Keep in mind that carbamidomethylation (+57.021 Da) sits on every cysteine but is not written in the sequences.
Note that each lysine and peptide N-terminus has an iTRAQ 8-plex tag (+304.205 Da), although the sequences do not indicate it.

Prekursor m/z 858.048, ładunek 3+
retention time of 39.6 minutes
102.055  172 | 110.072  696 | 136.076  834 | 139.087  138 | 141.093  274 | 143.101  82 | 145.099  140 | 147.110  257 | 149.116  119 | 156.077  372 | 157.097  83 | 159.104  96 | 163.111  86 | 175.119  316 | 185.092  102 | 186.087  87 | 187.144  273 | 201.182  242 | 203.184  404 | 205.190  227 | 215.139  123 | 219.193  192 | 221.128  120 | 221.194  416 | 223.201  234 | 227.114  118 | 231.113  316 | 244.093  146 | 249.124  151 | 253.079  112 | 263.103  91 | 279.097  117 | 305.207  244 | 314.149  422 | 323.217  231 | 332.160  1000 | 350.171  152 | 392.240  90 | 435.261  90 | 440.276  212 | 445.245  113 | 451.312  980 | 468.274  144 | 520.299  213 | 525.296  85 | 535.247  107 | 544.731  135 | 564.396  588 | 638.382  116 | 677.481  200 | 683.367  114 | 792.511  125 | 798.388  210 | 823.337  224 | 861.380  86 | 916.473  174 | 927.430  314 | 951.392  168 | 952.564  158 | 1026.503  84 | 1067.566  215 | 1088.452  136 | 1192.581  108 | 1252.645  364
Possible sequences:
- YGLYDFEYEHQCQGTSDR - confident
Mods: only the fixed ones
Calculated mass: 2571.1279 Da
Share of listed intensity explained: 31%
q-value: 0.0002
Taxon: Penaeus vannamei
Measured neutral mass: 2571.122 Da
Annotated peaks: 102.055 is imm E, 110.072 is imm H, 136.076 is imm Y, 175.119 is y1+, 332.160 is y6++, 440.276 is a1+, 468.274 is b1+, 525.296 is b2+, 535.247 is y5+, 544.731 is y9++, 638.382 is b3+, 823.337 is y7+, 916.473 is b5+, 951.392 is y8+, 1088.452 is y9+, 1192.581 is b7+

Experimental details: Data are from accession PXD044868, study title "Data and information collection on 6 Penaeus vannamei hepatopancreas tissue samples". The sample comes from Penaeus vannamei. Protease for the digest: trypsin. Instrument | Q Exactive HF.